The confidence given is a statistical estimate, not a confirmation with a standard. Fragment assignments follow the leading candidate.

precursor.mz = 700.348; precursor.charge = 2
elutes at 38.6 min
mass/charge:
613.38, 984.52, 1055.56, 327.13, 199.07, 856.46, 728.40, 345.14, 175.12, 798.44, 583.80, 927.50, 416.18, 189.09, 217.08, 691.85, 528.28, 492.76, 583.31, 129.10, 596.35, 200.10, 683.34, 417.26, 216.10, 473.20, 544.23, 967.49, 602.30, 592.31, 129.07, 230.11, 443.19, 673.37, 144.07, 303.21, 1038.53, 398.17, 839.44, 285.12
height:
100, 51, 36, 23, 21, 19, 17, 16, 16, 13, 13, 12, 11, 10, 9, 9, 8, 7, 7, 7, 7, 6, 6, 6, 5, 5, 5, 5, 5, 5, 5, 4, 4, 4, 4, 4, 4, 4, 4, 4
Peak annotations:
129.07	int. AG
175.12	y1
189.09	a2
199.07	b2-H2O
200.10	int. QA
217.08	b2
230.11	int. TQ
303.21	y2
327.13	b3-H2O
345.14	b3
398.17	b4-H2O
416.18	b4
417.26	y3
473.20	b5
492.76	y9^2
528.28	y10^2
544.23	b6
583.31	y11-H2O^2
583.80	y11-NH3^2
592.31	y11^2
596.35	y5-NH3
613.38	y5
728.40	y6
839.44	y7-NH3
856.46	y7
927.50	y8
967.49	y9-NH3
984.52	y9
1038.53	y10-NH3
1055.56	y10
Potential peptides: {"DTQAGAQDPVNKR": 0.99}
Mods: none
Intensity explained: 88%
Backbone bonds with an ion: 10 of 12
Organism: Mus musculus
Residues the ladder does not order: D1-T2, P9-V10

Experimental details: The sample is from Mus musculus. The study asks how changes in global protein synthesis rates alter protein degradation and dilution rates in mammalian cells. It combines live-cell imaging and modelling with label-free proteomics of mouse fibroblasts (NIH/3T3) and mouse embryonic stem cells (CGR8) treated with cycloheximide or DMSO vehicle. The proteins underwent trypsin digestion. The mass spectrometer used was Orbitrap Exploris 480, with HCD as the fragmentation method.